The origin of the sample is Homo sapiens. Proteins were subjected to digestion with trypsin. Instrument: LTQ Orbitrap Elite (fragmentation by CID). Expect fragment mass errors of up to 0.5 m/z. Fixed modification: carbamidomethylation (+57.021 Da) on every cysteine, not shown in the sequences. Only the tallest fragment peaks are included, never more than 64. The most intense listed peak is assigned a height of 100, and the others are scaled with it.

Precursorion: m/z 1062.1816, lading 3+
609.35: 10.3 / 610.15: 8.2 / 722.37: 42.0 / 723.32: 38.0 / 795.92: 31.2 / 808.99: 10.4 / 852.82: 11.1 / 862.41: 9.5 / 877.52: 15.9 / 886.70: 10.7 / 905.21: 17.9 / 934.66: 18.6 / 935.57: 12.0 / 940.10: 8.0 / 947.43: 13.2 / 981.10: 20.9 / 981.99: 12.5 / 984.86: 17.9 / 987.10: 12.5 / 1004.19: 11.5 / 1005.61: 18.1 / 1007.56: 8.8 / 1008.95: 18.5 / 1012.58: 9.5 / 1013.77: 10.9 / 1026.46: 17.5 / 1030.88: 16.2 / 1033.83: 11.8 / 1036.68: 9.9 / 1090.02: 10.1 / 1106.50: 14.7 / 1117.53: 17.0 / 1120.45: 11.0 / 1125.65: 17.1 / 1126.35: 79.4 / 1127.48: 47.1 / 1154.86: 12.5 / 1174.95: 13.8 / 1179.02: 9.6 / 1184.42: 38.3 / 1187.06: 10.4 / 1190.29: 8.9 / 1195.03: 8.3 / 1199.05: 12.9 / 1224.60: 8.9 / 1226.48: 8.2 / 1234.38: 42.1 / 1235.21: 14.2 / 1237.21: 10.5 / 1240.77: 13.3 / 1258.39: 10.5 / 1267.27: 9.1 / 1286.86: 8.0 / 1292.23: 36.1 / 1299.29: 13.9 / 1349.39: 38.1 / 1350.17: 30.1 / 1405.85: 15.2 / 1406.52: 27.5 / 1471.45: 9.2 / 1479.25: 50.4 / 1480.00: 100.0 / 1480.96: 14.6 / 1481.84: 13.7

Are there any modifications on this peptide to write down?
None to report.

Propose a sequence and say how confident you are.
VQFLDDTDPFNSTNFPEPSRPPLFTFR 0.99

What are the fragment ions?
y12^2 (722.37), y13^2 (795.92), y14^2 (852.82), y7 (877.52), y16^2 (947.43), y17^2 (1004.19), y9 (1120.45), y19^2 (1126.35), b20^2 (1154.86), y21^2 (1234.38), b23-18^2 (1299.29), y23^2 (1349.39), y24^2 (1405.85), y25^2 (1479.25)

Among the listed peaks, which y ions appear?
y7, y9, y12, y13, y14, y16, y17, y19, y21, y23, y24 and y25.